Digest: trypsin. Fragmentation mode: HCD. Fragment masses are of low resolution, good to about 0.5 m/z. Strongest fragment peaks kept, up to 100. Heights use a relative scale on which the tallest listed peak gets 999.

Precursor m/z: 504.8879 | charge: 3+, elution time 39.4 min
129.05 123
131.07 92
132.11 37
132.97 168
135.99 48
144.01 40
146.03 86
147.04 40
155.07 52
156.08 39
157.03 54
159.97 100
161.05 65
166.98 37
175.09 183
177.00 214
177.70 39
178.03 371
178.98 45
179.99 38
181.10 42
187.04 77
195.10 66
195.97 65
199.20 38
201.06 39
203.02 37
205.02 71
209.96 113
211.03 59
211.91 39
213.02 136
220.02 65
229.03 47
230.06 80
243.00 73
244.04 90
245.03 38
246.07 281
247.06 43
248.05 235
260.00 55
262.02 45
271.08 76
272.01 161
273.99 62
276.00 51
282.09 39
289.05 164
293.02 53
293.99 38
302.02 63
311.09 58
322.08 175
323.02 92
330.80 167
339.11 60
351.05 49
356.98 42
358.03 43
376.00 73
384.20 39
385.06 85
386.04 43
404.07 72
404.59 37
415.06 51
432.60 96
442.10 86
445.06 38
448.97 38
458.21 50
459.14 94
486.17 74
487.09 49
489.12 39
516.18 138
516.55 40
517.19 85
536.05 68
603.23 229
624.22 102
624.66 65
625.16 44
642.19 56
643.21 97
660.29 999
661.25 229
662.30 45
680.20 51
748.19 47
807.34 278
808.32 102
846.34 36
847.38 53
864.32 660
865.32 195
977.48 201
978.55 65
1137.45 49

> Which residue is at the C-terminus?
Arginine, written R.

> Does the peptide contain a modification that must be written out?
Yes, the peptide has carbamidomethylation on C2 and carbamidomethylation on C4.

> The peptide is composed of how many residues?
It has 13 residues.

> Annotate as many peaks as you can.
175.09 y1, 322.08 y2, 459.14 y3, 516.18 y4, 603.23 y5, 660.29 y6, 330.80 y6²⁺, 807.34 y7, 864.32 y8, 432.60 y8²⁺, 289.05 y8³⁺, 977.48 y9, 1137.45 y10, 248.05 b2, 376.00 b3, 536.05 b4, 157.03 y1-H2O, 442.10 y3-NH3, 643.21 y6-NH3, 624.22 y11-H2O²⁺, 358.03 b3-H2O, 220.02 a2, 230.06 b2-H2O or y3²⁺, 661.25 y6 isotope, 808.32 y7 isotope, 865.32 y8 isotope, 978.55 y9 isotope

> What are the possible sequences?
* SC(cam)QC(cam)LGFGSGHFR 0.99

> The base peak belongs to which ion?
Ion: y6. m/z: 660.29. Corresponds to the last 6 residues (GSGHFR), charge 1+.

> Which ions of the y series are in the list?
y1, y2, y3, y4, y5, y6, y7, y8, y9 and y10.